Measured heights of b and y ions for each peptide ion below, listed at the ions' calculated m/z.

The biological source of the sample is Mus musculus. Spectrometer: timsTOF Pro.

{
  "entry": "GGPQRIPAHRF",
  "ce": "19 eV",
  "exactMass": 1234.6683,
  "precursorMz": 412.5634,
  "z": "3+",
  "productMz": [305.177, 314.172, 322.187, 340.162, 353.703, 389.222, 448.764, 457.751, 459.246, 496.263, 512.794, 530.283, 561.320, 589.831, 609.347, 627.336, 740.420, 777.437, 914.495],
  "height": [10, 27, 6, 9, 10, 13, 17, 12, 20, 40, 31, 31, 74, 8, 25, 100, 12, 4, 1],
  "ann": ["b6(2+)", "y5(2+)", "y2", "b4", "b7(2+)", "b8(2+)", "y7(2+)", "b9(2+)", "y3", "b5", "y8(2+)", "y4", "y9(2+)", "y10(2+)", "b6", "y5", "y6", "b8", "b9"]
}

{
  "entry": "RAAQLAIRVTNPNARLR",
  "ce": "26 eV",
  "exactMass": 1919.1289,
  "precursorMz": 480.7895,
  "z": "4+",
  "productMz": [427.241, 471.267, 490.312, 515.341, 520.802, 540.325, 540.835, 597.857, 598.852, 611.362, 646.383, 655.394, 724.446, 726.437, 738.923],
  "height": [83, 65, 100, 90, 48, 32, 75, 67, 89, 66, 62, 47, 61, 52, 95],
  "ann": ["b4", "y8(2+)", "b9(2+)", "y4", "y9(2+)", "b5", "b10(2+)", "b11(2+)", "y10(2+)", "b6", "b12(2+)", "y11(2+)", "b7", "y6", "b14(2+)"]
}

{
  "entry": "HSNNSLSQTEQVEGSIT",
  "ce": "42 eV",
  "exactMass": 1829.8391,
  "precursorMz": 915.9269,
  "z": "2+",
  "productMz": [320.182, 339.141, 377.203, 453.184, 506.246, 540.216, 605.314, 653.300, 733.373, 740.332, 862.415, 868.391, 963.463, 969.438, 1098.481],
  "height": [56, 22, 36, 56, 32, 52, 51, 82, 8, 100, 17, 39, 17, 18, 37],
  "ann": ["y3", "b3", "y4", "b4", "y5", "b5", "y6", "b6", "y7", "b7", "y8", "b8", "y9", "b9", "b10"]
}

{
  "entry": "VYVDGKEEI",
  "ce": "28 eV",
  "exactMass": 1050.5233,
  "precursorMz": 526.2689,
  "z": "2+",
  "productMz": [362.207, 390.187, 477.234, 518.282, 575.304, 662.351, 690.330, 789.399, 791.393, 920.436, 952.462],
  "height": [13, 10, 15, 10, 34, 15, 62, 100, 16, 11, 33],
  "ann": ["b3", "y3", "b4", "y4", "y5", "b6", "y6", "y7", "b7", "b8", "y8"]
}

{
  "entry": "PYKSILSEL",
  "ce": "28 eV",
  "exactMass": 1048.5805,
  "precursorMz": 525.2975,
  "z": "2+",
  "productMz": [348.177, 389.218, 461.261, 476.250, 574.345, 589.334, 702.419, 789.451, 789.472, 918.493, 952.535],
  "height": [50, 56, 51, 64, 8, 47, 100, 51, 29, 47, 16],
  "ann": ["y3", "b3", "y4", "b4", "y5", "b5", "b6", "b7", "y7", "b8", "y8"]
}

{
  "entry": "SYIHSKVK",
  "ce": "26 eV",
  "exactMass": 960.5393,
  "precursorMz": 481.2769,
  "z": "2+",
  "productMz": [374.276, 461.308, 501.246, 588.278, 598.367, 711.451, 716.373, 815.441, 874.515],
  "height": [25, 65, 32, 41, 100, 73, 29, 44, 20],
  "ann": ["y3", "y4", "b4", "b5", "y5", "y6", "b6", "b7", "y7"]
}

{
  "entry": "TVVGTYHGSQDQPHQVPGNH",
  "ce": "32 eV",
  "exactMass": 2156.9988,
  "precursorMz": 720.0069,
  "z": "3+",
  "productMz": [300.192, 327.141, 357.213, 394.694, 424.194, 443.220, 458.261, 507.249, 515.751, 523.262, 564.763, 573.265, 621.324, 628.792, 637.294, 651.321, 672.308, 700.819, 754.350, 758.383, 769.348, 788.380, 815.405, 818.379, 850.880, 867.913, 885.433, 901.404, 902.437, 929.914, 944.950, 979.449, 1001.972, 1013.491, 1028.983],
  "height": [35, 40, 11, 32, 100, 18, 23, 37, 29, 59, 22, 27, 43, 20, 34, 42, 36, 43, 23, 23, 33, 12, 24, 28, 33, 56, 28, 31, 33, 29, 40, 78, 50, 24, 20],
  "ann": ["b3", "y3", "b4", "y7(2+)", "y4", "y8(2+)", "b5", "y9(2+)", "b10(2+)", "y5", "y10(2+)", "b11(2+)", "b6", "y11(2+)", "b12(2+)", "y6", "y12(2+)", "y13(2+)", "b14(2+)", "b7", "y14(2+)", "y7", "b8", "b15(2+)", "y15(2+)", "b16(2+)", "y8", "y16(2+)", "b9", "y17(2+)", "b18(2+)", "y18(2+)", "b19(2+)", "y9", "y19(2+)"]
}

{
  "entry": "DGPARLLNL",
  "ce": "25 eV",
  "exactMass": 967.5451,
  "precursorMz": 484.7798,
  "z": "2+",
  "productMz": [341.146, 359.229, 472.313, 497.247, 610.331, 628.414, 699.451, 723.415, 796.504, 837.458, 853.525],
  "height": [19, 27, 16, 40, 33, 16, 28, 100, 33, 77, 12],
  "ann": ["b4", "y3", "y4", "b5", "b6", "y5", "y6", "b7", "y7", "b8", "y8"]
}

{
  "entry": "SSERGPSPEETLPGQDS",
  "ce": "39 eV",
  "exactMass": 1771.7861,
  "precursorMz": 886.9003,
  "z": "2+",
  "productMz": [349.135, 406.157, 503.210, 517.237, 616.294, 701.321, 717.341, 927.417, 1056.459, 1072.479],
  "height": [46, 53, 100, 36, 41, 25, 31, 37, 31, 28],
  "ann": ["y3", "y4", "y5", "b5", "y6", "b7", "y7", "b9", "b10", "y10"]
}

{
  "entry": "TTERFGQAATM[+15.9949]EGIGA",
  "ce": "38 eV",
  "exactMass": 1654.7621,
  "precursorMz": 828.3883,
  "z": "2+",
  "productMz": [317.182, 332.145, 446.225, 488.246, 593.260, 635.315, 692.336, 694.308, 765.345, 820.395, 836.382, 891.432, 962.469, 964.440, 1021.462, 1063.517],
  "height": [100, 52, 93, 65, 80, 32, 73, 81, 36, 57, 98, 64, 64, 69, 54, 57],
  "ann": ["y4", "b3", "y5", "b4", "y6", "b5", "b6", "y7", "y8", "b7", "y9", "b8", "b9", "y10", "y11", "b10"]
}

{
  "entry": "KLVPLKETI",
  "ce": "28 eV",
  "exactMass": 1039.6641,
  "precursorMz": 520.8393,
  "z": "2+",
  "productMz": [341.255, 490.287, 551.392, 679.487, 700.424, 799.492, 808.529, 909.577, 912.576],
  "height": [80, 24, 60, 44, 100, 58, 81, 67, 60],
  "ann": ["b3", "y4", "b5", "b6", "y6", "y7", "b7", "b8", "y8"]
}

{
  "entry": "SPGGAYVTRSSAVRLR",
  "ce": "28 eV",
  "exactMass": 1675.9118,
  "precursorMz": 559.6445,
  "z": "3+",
  "productMz": [299.135, 370.172, 394.741, 472.791, 523.315, 532.262, 533.235, 543.373, 567.781, 572.849, 614.410, 654.381, 689.899, 695.365, 718.410, 746.921, 751.907, 788.474, 795.447, 889.453],
  "height": [16, 15, 12, 23, 30, 5, 2, 18, 9, 20, 7, 21, 20, 10, 23, 100, 11, 7, 13, 8],
  "ann": ["b4", "b5", "y7(2+)", "y8(2+)", "y9(2+)", "b11(2+)", "b6", "y4", "b12(2+)", "y10(2+)", "y5", "y11(2+)", "y12(2+)", "b14(2+)", "y13(2+)", "y14(2+)", "b15(2+)", "y7", "y15(2+)", "b9"]
}